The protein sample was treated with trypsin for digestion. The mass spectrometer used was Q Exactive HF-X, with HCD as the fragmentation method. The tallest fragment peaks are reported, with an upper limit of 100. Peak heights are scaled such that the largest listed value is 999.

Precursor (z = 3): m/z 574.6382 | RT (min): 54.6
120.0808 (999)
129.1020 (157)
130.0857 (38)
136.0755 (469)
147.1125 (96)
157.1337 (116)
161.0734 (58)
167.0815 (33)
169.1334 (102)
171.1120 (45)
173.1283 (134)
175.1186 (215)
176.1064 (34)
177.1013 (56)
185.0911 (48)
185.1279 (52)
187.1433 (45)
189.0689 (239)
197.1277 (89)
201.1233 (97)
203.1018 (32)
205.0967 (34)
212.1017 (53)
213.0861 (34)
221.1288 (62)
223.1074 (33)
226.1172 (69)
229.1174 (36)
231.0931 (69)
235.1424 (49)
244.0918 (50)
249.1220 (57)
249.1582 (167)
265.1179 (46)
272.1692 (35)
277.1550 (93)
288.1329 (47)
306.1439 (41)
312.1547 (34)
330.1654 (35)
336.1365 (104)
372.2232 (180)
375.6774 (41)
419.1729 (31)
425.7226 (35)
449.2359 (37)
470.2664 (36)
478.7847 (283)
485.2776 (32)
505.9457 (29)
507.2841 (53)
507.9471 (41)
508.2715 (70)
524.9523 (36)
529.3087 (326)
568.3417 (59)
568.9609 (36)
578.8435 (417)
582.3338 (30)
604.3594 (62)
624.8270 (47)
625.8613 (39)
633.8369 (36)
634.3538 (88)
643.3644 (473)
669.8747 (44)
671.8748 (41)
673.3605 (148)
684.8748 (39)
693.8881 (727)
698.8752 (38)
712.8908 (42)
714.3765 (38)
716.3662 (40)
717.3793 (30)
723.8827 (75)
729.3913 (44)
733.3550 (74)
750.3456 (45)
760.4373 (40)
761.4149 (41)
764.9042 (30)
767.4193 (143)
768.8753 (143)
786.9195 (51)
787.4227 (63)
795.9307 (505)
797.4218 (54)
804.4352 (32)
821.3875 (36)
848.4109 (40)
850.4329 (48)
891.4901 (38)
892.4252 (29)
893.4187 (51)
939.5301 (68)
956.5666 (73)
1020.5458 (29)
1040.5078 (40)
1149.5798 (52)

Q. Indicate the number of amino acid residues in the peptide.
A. It contains 16 residues.

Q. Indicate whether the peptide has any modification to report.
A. No modification to report.

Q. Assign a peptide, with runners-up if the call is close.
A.
1. MGFTEVTPVTGASLRR: very strong

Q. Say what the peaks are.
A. 120.0808 [imm(F)] | 161.0734 [a2] | 169.1334 [PV-CO internal] | 173.1283 [VT-CO internal] | 175.1186 [y1] | 177.1013 [GF-CO internal] | 189.0689 [b2] | 197.1277 [PV internal] | 201.1233 [VT internal] | 205.0967 [GF internal] | 221.1288 [FT-CO internal] | 229.1174 [EV internal] | 249.1220 [FT internal] | 288.1329 [GFT-H2O internal] | 306.1439 [GFT internal] | 312.1547 [TEV-H2O internal] | 330.1654 [TEV internal] | 336.1365 [b3] | 419.1729 [b4-H2O] | 470.2664 [y9-NH3 2+] | 478.7847 [y9 2+] | 529.3087 [y10 2+] | 568.9609 [precursor-NH3 3+] | 578.8435 [y11 2+] | 634.3538 [y12-H2O 2+] | 643.3644 [y12 2+] | 693.8881 [y13 2+] | 760.4373 [y7] | 767.4193 [y14 2+] | 786.9195 [y15-H2O 2+] | 787.4227 [y15-NH3 2+] | 795.9307 [y15 2+] | 939.5301 [y9-NH3] | 956.5666 [y9]

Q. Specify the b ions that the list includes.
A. b2 and b3.

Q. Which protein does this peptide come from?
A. Double-stranded RNA-specific adenosine deaminase (ADAR, P55265), residues 802 to 817.